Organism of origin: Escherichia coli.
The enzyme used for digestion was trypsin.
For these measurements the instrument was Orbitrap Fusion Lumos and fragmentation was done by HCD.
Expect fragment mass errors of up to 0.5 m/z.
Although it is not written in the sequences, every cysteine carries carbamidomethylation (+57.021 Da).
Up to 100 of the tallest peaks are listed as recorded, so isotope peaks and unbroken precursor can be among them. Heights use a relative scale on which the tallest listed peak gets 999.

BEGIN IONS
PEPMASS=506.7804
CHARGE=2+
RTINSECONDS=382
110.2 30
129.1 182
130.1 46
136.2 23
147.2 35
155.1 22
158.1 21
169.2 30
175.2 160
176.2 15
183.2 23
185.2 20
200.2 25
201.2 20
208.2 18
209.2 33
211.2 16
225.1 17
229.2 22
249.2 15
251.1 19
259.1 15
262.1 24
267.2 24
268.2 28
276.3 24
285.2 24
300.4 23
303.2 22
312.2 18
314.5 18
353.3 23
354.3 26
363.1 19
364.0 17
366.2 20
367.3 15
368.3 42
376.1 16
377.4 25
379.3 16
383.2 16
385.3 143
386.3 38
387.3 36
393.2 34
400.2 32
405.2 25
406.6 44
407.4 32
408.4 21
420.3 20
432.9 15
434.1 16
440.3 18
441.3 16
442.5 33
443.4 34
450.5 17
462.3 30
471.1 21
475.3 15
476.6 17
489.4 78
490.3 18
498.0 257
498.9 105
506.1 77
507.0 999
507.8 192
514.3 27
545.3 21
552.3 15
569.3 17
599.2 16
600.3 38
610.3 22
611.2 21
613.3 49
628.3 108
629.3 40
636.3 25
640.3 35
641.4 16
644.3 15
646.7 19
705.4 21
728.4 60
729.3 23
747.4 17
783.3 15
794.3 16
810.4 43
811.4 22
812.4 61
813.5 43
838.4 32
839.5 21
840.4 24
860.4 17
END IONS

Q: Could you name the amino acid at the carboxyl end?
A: That is arginine (R).

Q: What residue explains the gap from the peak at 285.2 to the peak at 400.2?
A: Measured gap 115.0 versus residue mass 115.0: a match to aspartate (D).

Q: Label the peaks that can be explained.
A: 175.2 y1, 385.3 y3, 514.3 y4, 613.3 y5, 728.4 y6, 285.2 b2, 400.2 b3, 628.3 b5, 838.4 b7, 158.1 y1-NH3, 267.2 b2-H2O, 268.2 b2-NH3, 383.2 b3-NH3, 610.3 b5-H2O, 498.0 prec-H2O^2, 386.3 y3 isotope, 629.3 b5 isotope, 729.3 y6 isotope, 839.5 b7 isotope

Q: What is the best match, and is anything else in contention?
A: QRDVEPIR (99%)